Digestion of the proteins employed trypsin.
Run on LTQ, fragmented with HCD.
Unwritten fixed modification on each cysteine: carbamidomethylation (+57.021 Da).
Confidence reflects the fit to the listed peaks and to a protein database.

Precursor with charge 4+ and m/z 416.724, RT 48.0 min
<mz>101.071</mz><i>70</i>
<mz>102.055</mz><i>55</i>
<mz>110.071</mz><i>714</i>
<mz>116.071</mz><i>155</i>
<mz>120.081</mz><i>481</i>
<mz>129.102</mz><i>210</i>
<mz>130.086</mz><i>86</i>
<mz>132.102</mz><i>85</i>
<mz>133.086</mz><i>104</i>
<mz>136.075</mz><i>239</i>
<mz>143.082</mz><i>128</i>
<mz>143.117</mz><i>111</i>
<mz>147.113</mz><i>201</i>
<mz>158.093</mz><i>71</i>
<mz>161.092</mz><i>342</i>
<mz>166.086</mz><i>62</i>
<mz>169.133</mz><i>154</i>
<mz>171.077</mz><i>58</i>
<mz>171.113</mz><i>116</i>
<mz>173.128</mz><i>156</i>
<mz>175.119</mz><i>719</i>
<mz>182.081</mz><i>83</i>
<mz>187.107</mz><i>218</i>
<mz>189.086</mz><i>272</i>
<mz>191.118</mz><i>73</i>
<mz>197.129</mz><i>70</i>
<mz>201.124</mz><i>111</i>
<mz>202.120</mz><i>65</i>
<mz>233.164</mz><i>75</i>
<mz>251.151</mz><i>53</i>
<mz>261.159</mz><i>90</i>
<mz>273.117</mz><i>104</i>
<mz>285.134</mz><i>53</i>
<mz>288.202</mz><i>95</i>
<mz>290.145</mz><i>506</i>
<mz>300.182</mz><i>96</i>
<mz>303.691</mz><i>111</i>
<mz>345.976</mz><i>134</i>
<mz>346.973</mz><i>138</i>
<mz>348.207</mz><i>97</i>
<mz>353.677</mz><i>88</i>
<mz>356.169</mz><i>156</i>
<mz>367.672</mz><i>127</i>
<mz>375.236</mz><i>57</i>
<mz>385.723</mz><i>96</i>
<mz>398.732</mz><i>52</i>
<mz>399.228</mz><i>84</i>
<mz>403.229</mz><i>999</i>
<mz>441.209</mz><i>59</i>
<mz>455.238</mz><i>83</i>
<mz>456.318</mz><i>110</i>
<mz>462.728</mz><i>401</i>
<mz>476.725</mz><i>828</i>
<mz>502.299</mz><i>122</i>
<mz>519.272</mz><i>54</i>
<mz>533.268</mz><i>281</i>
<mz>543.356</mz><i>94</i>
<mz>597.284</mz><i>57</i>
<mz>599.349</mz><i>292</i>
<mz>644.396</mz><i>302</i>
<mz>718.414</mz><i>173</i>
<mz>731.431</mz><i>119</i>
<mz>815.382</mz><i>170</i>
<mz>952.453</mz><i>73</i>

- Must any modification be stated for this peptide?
  None to report.

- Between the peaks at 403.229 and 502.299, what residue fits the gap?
  The two peaks differ by 99.070; this matches valine (V), residue mass 99.068.

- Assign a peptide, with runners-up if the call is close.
  AFHVSCLHIPVLDR
Chance of being right: 0.99
Lower-ranked matches: -

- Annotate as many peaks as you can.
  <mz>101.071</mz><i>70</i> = unknown
<mz>102.055</mz><i>55</i> = unknown
<mz>110.071</mz><i>714</i> = imm(H)
<mz>116.071</mz><i>155</i> = unknown
<mz>120.081</mz><i>481</i> = imm(F)
<mz>129.102</mz><i>210</i> = unknown
<mz>130.086</mz><i>86</i> = unknown
<mz>132.102</mz><i>85</i> = unknown
<mz>133.086</mz><i>104</i> = unknown
<mz>136.075</mz><i>239</i> = unknown
<mz>143.082</mz><i>128</i> = unknown
<mz>143.117</mz><i>111</i> = unknown
<mz>147.113</mz><i>201</i> = unknown
<mz>158.093</mz><i>71</i> = y1-NH3
<mz>161.092</mz><i>342</i> = unknown
<mz>166.086</mz><i>62</i> = unknown
<mz>169.133</mz><i>154</i> = int(PV-CO)
<mz>171.077</mz><i>58</i> = unknown
<mz>171.113</mz><i>116</i> = unknown
<mz>173.128</mz><i>156</i> = unknown
<mz>175.119</mz><i>719</i> = y1
<mz>182.081</mz><i>83</i> = unknown
<mz>187.107</mz><i>218</i> = int(VS)
<mz>189.086</mz><i>272</i> = unknown
<mz>191.118</mz><i>73</i> = a2
<mz>197.129</mz><i>70</i> = int(PV)
<mz>201.124</mz><i>111</i> = unknown
<mz>202.120</mz><i>65</i> = y3++
<mz>233.164</mz><i>75</i> = unknown
<mz>251.151</mz><i>53</i> = int(LH)
<mz>261.159</mz><i>90</i> = unknown
<mz>273.117</mz><i>104</i> = y2-NH3
<mz>285.134</mz><i>53</i> = int(FH)
<mz>288.202</mz><i>95</i> = unknown
<mz>290.145</mz><i>506</i> = y2
<mz>300.182</mz><i>96</i> = y5++
<mz>303.691</mz><i>111</i> = unknown
<mz>345.976</mz><i>134</i> = unknown
<mz>346.973</mz><i>138</i> = unknown
<mz>348.207</mz><i>97</i> = y6-NH3++
<mz>353.677</mz><i>88</i> = unknown
<mz>356.169</mz><i>156</i> = b3
<mz>367.672</mz><i>127</i> = unknown
<mz>375.236</mz><i>57</i> = unknown
<mz>385.723</mz><i>96</i> = unknown
<mz>398.732</mz><i>52</i> = unknown
<mz>399.228</mz><i>84</i> = unknown
<mz>403.229</mz><i>999</i> = y3
<mz>441.209</mz><i>59</i> = unknown
<mz>455.238</mz><i>83</i> = b4
<mz>456.318</mz><i>110</i> = unknown
<mz>462.728</mz><i>401</i> = unknown
<mz>476.725</mz><i>828</i> = b8++
<mz>502.299</mz><i>122</i> = y4
<mz>519.272</mz><i>54</i> = unknown
<mz>533.268</mz><i>281</i> = b9++
<mz>543.356</mz><i>94</i> = unknown
<mz>597.284</mz><i>57</i> = unknown
<mz>599.349</mz><i>292</i> = y5
<mz>644.396</mz><i>302</i> = unknown
<mz>718.414</mz><i>173</i> = unknown
<mz>731.431</mz><i>119</i> = unknown
<mz>815.382</mz><i>170</i> = b7
<mz>952.453</mz><i>73</i> = b8

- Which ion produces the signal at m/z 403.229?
  m/z 403.229 is labelled y3, which refers to the last 3 residues (LDR), charge 1+.

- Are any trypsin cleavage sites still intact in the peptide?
  There are none.